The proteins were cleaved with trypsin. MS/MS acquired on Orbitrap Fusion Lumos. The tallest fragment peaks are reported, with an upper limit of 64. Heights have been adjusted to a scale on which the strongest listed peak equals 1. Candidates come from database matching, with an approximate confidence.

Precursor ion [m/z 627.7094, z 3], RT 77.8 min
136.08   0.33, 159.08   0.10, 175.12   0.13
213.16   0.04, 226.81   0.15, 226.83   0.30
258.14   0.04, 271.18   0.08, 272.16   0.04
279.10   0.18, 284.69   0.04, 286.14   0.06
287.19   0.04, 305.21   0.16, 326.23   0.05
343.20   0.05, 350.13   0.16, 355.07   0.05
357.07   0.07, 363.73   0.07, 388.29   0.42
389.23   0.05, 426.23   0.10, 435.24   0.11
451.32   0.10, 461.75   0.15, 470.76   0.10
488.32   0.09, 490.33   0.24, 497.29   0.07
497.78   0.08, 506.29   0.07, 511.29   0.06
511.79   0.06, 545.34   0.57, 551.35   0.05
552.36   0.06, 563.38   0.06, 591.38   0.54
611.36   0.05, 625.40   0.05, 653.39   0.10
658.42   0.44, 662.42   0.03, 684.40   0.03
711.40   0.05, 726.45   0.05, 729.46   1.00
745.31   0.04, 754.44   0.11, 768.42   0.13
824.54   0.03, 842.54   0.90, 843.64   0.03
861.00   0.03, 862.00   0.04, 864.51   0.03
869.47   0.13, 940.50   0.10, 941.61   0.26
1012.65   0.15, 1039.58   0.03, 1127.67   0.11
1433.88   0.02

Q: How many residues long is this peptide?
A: 15 residues.

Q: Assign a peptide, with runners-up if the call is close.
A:
1. TGK(tmtpro)YDAVIALGTVIR [very strong]

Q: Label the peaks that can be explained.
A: 175.12 = y1+ +R, 488.32 = y4+ +TVI, 545.34 = y5+ +G, 658.42 = y6+ +L, 729.46 = y7+ +A, 842.54 = y8+ +I, 941.61 = y9+ +V, 1012.65 = y10+ +A, 1127.67 = y11+ +D, 159.08 = b2+ +TG, 591.38 = b3+ +K(tmtpro), 754.44 = b4+ +Y, 869.47 = b5+ +D, 435.24 = b5++, 940.50 = b6+ +A, 470.76 = b6++, 1039.58 = b7+ +V, 271.18 = y2-NH3+, 824.54 = y8-H2O+, 287.19 = b3-H2O++, 426.23 = b5-H2O++, 461.75 = b6-H2O++, 511.29 = b7-H2O++, 563.38 = a3+, 213.16 = int. VI, 258.14 = int. GTV, 272.16 = int. LGT, 279.10 = int. YD, 286.14 = int. DAV, 343.20 = int. ALGT, 350.13 = int. YDA, 490.33 = int. GK(tmtpro), 653.39 = int. GK(tmtpro)Y, 711.40 = int. K(tmtpro)YD, 768.42 = int. GK(tmtpro)YD, 136.08 = immonium Y, 305.21 = cleaved tag, 511.79 = b7-H2O++ isotope

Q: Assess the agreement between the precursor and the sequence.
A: Computed m/z 627.7091, giving +0.4 ppm error.

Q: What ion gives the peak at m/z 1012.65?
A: The peak at m/z 1012.65 is the ion y10+, which here means the last 10 residues (AVIALGTVIR), charge 1+.

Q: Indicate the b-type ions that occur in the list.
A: b2, b3, b4, b5, b6 and b7.